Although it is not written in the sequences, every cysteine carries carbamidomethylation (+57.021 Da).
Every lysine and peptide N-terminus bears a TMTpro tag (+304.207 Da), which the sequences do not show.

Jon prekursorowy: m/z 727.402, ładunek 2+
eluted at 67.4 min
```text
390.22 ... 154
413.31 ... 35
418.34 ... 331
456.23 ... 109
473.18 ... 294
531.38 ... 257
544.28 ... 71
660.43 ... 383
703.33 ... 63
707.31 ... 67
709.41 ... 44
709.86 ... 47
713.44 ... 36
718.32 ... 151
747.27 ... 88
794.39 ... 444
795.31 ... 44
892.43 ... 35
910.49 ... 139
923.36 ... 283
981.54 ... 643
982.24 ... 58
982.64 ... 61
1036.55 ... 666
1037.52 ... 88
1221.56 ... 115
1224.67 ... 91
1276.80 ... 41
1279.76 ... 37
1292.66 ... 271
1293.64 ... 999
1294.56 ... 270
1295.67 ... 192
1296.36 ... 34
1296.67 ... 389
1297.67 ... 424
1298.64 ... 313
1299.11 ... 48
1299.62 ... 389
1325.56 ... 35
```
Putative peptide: LLESYAPGGSR
Match confidence: 99%
Modifications: only the fixed ones | Theoretical neutral mass: 1452.7897 Da | Matched intensity: 52% | Source protein: Alpha-glucosidase/glycosyl hydrolase (KY5_0699, A0A291Q2K4) | Order not fixed by the main ion series: P7-S10
Matched peaks: 390.22 (a1), 418.34 (b1), 456.23 (y5-NH3), 473.18 (y5), 531.38 (b2), 544.28 (y6), 660.43 (b3), 707.31 (y7), 718.32 (precursor-H2O++), 747.27 (b4), 794.39 (y8), 795.31 (y8 M+1), 892.43 (b5-H2O), 910.49 (b5), 923.36 (y9), 981.54 (b6), 1036.55 (y10), 1037.52 (y10 M+1), 1279.76 (b10)

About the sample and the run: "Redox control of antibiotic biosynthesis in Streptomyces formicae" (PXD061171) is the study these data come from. The sample originates from Streptomyces formicae. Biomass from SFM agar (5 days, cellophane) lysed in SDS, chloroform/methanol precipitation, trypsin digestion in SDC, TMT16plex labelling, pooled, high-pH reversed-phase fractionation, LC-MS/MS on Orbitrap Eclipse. Sample conditions: material: whole-cell biomass; medium: SFM agar; time: 5 days growth. Protein cleavage by trypsin. Run on Orbitrap Eclipse, fragmented with CID. Fragment masses are of low resolution, good to about 0.5 m/z.